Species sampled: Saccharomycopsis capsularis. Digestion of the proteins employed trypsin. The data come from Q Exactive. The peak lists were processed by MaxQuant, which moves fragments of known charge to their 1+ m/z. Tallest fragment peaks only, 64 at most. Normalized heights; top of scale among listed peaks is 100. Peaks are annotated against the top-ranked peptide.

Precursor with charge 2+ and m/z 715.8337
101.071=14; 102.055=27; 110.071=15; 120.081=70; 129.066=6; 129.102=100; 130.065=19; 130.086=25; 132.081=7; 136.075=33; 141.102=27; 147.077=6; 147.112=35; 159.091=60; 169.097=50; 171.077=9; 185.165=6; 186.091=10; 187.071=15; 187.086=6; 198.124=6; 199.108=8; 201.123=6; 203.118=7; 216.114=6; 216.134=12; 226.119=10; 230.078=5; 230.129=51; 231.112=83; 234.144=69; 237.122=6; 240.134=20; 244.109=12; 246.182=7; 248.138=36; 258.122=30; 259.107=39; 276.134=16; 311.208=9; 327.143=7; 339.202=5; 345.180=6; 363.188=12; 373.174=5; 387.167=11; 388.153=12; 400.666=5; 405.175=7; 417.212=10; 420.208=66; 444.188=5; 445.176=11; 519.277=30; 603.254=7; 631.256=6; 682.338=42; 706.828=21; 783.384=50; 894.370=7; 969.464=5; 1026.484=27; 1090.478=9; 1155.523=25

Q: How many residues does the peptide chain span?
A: 12 amino acid residues.

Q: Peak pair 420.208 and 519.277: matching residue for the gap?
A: The difference is 99.069, which corresponds to valine (V), residue mass 99.068.

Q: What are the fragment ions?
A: 147.112 (y1 +K); 234.144 (y2 +S); 363.188 (y3 +E); 420.208 (y4 +G); 519.277 (y5 +V); 682.338 (y6 +Y); 783.384 (y7 +T); 969.464 (y8 +W); 1026.484 (y9 +G); 1155.523 (y10 +E); 276.134 (b2 +QF); 405.175 (b3 +E); 129.102 (y1-H2O); 130.086 (y1-NH3); 216.134 (y2-H2O); 345.180 (y3-H2O); 258.122 (b2-H2O); 259.107 (b2-NH3); 387.167 (b3-H2O); 388.153 (b3-NH3); 444.188 (b4-H2O); 445.176 (b4-NH3); 631.256 (b5-NH3); 894.370 (b7-H2O); 101.071 (a1); 248.138 (a2); 706.828 (parent-H2O^2+); 187.071 (EG internal); 216.114 (GW-CO internal); 244.109 (GW internal); 373.174 (VGES internal); 102.055 (imm E); 120.081 (imm F); 136.075 (imm Y); 159.091 (imm W)

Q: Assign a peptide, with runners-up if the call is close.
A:
* QFEGWTYVGESK [confident, 99%]

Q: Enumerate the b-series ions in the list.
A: b2 and b3.

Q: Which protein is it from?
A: non-specific serine/threonine protein kinase (DASC09_019850, A0AAV5QI90, Saccharomycopsis crataegensis), residues 652 to 663.

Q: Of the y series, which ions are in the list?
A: y1, y2, y3, y4, y5, y6, y7, y8, y9 and y10.